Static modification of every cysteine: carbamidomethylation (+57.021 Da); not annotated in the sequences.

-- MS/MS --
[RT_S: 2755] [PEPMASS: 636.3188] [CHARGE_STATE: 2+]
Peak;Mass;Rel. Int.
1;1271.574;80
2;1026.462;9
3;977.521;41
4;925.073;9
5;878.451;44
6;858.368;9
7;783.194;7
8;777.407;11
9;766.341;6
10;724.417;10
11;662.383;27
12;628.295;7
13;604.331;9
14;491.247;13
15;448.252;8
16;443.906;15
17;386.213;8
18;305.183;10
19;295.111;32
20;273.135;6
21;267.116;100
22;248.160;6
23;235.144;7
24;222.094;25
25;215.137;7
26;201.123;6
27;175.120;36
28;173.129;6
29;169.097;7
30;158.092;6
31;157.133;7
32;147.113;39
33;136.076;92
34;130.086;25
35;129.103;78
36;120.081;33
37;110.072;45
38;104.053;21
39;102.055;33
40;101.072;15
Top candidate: MYVTDTISSVR
Assignment confidence: 99%
Modified residues: none | Formula: C54H90N14O19S | Calculated mass: 1270.6227 Da | Share of listed intensity explained: 46% | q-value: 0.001 | Order not fixed by the main ion series: M1-Y2, T6-I7, S8-V10
Peak identities: 104.053: imm(M); 136.076: imm(Y); 158.092: y_1-NH3; 173.129: internal VT-CO; 175.120: y_1; 201.123: internal VT; 215.137: internal TI; 267.116: a_2; 295.111: b_2; 448.252: y_4; 662.383: y_6; 777.407: y_7; 878.451: y_8; 977.521: y_9

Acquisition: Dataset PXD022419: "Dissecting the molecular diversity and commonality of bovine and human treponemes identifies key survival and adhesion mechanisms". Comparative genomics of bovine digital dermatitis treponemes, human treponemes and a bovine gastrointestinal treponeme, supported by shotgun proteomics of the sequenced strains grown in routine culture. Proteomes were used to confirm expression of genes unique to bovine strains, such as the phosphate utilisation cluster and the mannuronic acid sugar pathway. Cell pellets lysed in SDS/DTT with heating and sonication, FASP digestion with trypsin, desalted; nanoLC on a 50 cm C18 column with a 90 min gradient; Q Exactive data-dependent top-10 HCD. Proteins were proteolysed with trypsin. Spectra were acquired on Q Exactive.